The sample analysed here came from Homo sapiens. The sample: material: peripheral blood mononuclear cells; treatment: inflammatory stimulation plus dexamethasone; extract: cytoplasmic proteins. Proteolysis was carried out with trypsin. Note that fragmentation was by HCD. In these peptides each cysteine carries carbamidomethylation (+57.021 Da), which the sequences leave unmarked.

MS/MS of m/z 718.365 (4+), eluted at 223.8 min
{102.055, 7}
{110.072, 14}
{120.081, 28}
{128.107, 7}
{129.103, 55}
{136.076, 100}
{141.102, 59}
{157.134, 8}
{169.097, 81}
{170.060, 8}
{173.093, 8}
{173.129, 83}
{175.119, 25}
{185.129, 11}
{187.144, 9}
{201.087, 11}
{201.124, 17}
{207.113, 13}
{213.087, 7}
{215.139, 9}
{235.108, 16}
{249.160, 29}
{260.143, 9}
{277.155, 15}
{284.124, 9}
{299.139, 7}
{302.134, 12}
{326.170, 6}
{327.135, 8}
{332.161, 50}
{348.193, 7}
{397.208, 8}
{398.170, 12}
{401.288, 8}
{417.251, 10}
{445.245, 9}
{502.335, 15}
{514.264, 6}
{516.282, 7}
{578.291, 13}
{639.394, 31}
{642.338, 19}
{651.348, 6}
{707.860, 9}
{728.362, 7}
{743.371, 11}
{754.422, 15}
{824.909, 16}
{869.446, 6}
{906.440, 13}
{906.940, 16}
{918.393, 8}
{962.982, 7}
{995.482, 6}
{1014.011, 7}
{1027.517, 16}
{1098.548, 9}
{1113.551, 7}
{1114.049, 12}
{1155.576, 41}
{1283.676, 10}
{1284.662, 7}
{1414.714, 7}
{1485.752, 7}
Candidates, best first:
* SIPAYLAETLYYAMKGAGTDDHTLIR [high]
Elemental formula: C129H200N32O40S; Calculated mass: 2869.4320 Da; Intensity explained: 85%; Organism: Homo sapiens; Measured neutral mass: 2869.431 Da; Residues whose order the peaks leave open: S1-I2, P3-L6, A7-T9, G18-T19
Peak identities:
{102.055, 7} (immonium E)
{110.072, 14} (immonium H)
{120.081, 28} (?)
{128.107, 7} (?)
{129.103, 55} (?)
{136.076, 100} (immonium Y)
{141.102, 59} (PA-CO internal)
{157.134, 8} (LA-CO internal)
{169.097, 81} (PA internal)
{170.060, 8} (?)
{173.093, 8} (AE-CO internal)
{173.129, 83} (a2)
{175.119, 25} (y1)
{185.129, 11} (LA internal)
{187.144, 9} (TL-CO internal)
{201.087, 11} (AE internal)
{201.124, 17} (b2)
{207.113, 13} (AY-CO internal)
{213.087, 7} (?)
{215.139, 9} (TL internal)
{235.108, 16} (AY internal)
{249.160, 29} (YL-CO internal)
{260.143, 9} (MK internal)
{277.155, 15} (YL internal)
{284.124, 9} (AET-H2O internal)
{299.139, 7} (YY-CO internal)
{302.134, 12} (AET internal)
{326.170, 6} (?)
{327.135, 8} (YY internal)
{332.161, 50} (PAY internal)
{348.193, 7} (AYL internal)
{397.208, 8} (?)
{398.170, 12} (YYA internal)
{401.288, 8} (y3)
{417.251, 10} (?)
{445.245, 9} (IPAY internal)
{502.335, 15} (y4)
{514.264, 6} (y9++)
{516.282, 7} (PAYLA internal)
{578.291, 13} (y11++)
{639.394, 31} (y5)
{642.338, 19} (y12++)
{651.348, 6} (?)
{707.860, 9} (y13++)
{728.362, 7} (?)
{743.371, 11} (y14++)
{754.422, 15} (y6)
{824.909, 16} (y15++)
{869.446, 6} (y7)
{906.440, 13} (y16++)
{906.940, 16} (y16++ 13C)
{918.393, 8} (?)
{962.982, 7} (y17++)
{995.482, 6} (?)
{1014.011, 7} (?)
{1027.517, 16} (y9)
{1098.548, 9} (y10)
{1113.551, 7} (y20++)
{1114.049, 12} (y20++ 13C)
{1155.576, 41} (y11)
{1283.676, 10} (y12)
{1284.662, 7} (?)
{1414.714, 7} (y13)
{1485.752, 7} (y14)